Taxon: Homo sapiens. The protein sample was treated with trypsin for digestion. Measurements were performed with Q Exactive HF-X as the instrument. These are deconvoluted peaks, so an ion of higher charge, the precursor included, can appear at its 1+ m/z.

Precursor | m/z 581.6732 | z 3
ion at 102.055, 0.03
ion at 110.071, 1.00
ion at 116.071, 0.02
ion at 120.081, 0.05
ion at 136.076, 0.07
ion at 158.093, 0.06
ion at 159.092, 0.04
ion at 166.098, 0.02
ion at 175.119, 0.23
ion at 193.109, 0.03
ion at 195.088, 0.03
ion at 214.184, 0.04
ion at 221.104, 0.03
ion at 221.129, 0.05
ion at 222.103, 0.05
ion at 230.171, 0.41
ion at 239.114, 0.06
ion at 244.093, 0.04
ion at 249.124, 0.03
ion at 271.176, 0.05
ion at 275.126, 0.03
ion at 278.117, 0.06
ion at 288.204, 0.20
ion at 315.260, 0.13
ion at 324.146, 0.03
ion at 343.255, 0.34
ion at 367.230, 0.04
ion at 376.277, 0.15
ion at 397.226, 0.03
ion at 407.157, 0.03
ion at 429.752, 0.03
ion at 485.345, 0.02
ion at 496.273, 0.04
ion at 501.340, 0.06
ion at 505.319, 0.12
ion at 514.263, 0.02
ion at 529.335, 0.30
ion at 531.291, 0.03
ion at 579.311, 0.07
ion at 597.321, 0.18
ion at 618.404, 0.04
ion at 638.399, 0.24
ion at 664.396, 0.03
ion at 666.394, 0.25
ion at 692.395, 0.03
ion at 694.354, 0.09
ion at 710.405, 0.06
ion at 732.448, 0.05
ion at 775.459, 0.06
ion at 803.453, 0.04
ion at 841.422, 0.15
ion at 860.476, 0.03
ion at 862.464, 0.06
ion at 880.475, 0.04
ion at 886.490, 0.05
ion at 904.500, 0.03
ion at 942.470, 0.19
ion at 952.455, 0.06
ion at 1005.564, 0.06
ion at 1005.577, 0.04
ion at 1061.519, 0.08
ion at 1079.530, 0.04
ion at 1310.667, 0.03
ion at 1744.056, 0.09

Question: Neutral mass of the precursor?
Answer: (m/z − 1.00728) × 3 = 1741.998 Da.

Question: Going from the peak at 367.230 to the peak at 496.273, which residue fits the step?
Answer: Gap 129.043: glutamate (E), residue mass 129.043.

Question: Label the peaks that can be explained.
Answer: imm(E) (102.055); imm(H) (110.071); intact tag (230.171); b1 (367.230); y1 (376.277); b5-H2O^2 (397.226); b2 (496.273); y2 (505.319); b3-H2O (579.311); b3 (597.321); y3 (618.404); b4-H2O (692.395); b4 (710.405); y4 (732.448); b6-H2O (880.475)

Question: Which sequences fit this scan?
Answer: [TMT6plex]-HETLTSLNLEK[TMT6plex] (prob. 0.99)

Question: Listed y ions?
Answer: y1, y2, y3 and y4.

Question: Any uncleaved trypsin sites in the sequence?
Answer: Count: 0.